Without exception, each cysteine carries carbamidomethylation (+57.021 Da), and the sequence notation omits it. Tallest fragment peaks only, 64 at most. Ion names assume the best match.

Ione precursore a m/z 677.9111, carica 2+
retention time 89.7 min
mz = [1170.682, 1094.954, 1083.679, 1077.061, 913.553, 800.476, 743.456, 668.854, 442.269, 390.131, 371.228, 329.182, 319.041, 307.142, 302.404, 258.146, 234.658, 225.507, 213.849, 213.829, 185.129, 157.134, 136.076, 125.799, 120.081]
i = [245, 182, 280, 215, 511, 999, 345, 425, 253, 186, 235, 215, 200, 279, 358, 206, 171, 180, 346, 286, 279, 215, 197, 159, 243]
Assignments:
307.142: y2
743.456: y6
800.476: y7
913.553: y8
1083.679: y10
1170.682: y11
185.129: b2
329.182: b4
442.269: b5
157.134: a2
258.146: int(SGL)
371.228: int(SGLI)
Peptide: IASGLIGPLIICK
Confidence in the match: 99%
PTMs: only the fixed ones
Chemical formula: C62H111N15O16S
Calculated mass: 1353.8054 Da
Mass error: +1.7 ppm
Intensity explained: 56%
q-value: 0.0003
Species: Homo sapiens
Precursor neutral mass: 1353.808 Da
Cleavage: one end was not made by the enzyme
Order taken from the database: I1-A2, P8-I11, C12-K13

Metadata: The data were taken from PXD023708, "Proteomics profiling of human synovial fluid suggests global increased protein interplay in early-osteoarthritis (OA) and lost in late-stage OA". The analysed material came from Homo sapiens. Conditions of this sample: material: synovial fluid; clinical group: knee osteoarthritis. The digestion used trypsin. Fragmentation by HCD; spectra measured on Q Exactive HF-X.